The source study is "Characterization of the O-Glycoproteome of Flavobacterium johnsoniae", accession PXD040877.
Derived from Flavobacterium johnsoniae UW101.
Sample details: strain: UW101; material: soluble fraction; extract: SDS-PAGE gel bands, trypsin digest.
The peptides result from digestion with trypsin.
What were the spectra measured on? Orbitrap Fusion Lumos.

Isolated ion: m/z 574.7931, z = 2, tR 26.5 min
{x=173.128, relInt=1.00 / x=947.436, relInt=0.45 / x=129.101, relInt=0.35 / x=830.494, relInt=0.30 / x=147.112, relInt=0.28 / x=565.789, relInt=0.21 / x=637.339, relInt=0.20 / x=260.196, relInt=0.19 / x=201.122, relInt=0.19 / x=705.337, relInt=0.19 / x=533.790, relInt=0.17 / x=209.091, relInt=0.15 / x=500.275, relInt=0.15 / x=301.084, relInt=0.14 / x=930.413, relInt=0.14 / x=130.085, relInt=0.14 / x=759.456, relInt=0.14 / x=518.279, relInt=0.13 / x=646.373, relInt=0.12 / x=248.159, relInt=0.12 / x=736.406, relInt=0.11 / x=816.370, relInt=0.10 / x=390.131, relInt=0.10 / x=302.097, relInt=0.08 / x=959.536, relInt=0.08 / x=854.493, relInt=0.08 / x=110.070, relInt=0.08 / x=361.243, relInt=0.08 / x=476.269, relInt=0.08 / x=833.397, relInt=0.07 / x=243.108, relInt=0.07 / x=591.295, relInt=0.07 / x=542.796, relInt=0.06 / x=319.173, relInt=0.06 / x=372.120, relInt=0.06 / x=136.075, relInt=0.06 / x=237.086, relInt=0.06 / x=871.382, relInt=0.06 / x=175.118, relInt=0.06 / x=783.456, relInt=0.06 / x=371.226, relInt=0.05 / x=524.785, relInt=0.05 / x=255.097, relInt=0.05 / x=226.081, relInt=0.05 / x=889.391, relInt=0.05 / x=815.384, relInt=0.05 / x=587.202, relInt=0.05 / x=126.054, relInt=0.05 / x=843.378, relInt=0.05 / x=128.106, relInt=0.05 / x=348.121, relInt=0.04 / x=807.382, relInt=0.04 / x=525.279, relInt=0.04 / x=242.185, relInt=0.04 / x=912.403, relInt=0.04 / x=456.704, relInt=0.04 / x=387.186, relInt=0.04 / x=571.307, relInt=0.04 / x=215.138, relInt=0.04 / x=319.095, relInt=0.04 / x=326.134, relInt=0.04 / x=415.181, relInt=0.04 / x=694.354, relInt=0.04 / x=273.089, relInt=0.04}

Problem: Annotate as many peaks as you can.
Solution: 129.10 -> y1-H2O; 130.09 -> y1-NH3; 147.11 -> y1; 242.19 -> y2-H2O; 255.10 -> b2-CH4SO; 260.20 -> y2; 301.08 -> b2-H2O; 319.10 -> b2; 326.13 -> b3-CH4SO; 371.23 -> y3-H2O; 372.12 -> b3-H2O; 387.19 -> int KEE; 390.13 -> b3; 518.28 -> y4; 542.80 -> precursor-CH4SO++; 565.79 -> precursor-H2O++; 646.37 -> y5; 759.46 -> y6; 830.49 -> y7; 871.38 -> b7-H2O; 889.39 -> b7; 959.54 -> y8

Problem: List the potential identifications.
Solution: {"(+42.01)-M(+15.99)EALKEELK": "99%"}

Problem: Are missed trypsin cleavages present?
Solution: 1 in total, after K5.

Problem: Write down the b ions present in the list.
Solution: b2, b3 and b7.

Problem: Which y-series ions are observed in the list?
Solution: y1, y2, y4, y5, y6, y7 and y8.